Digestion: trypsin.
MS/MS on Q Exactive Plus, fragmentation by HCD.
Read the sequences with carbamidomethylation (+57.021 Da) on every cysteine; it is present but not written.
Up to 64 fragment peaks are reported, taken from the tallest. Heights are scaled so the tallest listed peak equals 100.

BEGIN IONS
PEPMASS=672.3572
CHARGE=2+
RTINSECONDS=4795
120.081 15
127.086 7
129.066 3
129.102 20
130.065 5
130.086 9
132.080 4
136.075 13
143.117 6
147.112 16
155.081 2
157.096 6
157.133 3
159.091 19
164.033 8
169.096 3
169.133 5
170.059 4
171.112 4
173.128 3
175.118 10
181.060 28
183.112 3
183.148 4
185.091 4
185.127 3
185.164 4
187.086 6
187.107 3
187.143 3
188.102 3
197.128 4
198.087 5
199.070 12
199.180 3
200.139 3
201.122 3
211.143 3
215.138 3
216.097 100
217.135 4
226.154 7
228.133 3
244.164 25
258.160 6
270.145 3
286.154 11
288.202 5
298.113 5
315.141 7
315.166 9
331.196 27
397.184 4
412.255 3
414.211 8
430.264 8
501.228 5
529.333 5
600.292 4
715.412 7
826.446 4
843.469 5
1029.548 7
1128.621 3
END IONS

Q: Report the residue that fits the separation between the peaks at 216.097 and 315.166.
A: Observed difference: 99.069. Matching residue: valine (V). Residue mass: 99.068.

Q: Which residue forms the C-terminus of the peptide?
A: K (lysine).

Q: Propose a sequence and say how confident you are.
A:
  SQVWQWVVSPK [confident, 99%]

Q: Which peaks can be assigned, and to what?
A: 147.112 y1 +K, 244.164 y2 +P, 331.196 y3 +S, 430.264 y4 +V, 529.333 y5 +V, 715.412 y6 +W, 843.469 y7 +Q, 1029.548 y8 +W, 1128.621 y9 +V, 216.097 b2 +SQ, 315.166 b3 +V, 129.102 y1-H2O, 130.086 y1-NH3, 226.154 y2-H2O, 412.255 y4-H2O, 826.446 y7-NH3, 198.087 b2-H2O, 199.070 b2-NH3, 188.102 a2, 157.096 SP-CO internal, 169.096 VS-H2O internal, 185.091 SP internal, 187.107 VS internal, 200.139 QV-CO internal, 228.133 QV internal, 258.160 VW-CO internal, 286.154 VW internal, 414.211 QVW internal, 600.292 VWQW internal, 159.091 immonium W

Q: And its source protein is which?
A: Malate synthase (E4Q23_06305, A0ABX1TWE3, Candidatus Accumulibacter), residues 454 to 464; the same sequence is also encoded elsewhere (other genes: 1).

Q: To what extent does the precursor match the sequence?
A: Theoretical m/z 672.3590; mass error -2.6 ppm.

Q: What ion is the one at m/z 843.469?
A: m/z 843.469 is labelled y7, which refers to the last 7 residues (QWVVSPK), charge 1+.

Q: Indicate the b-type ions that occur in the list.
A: b2 and b3.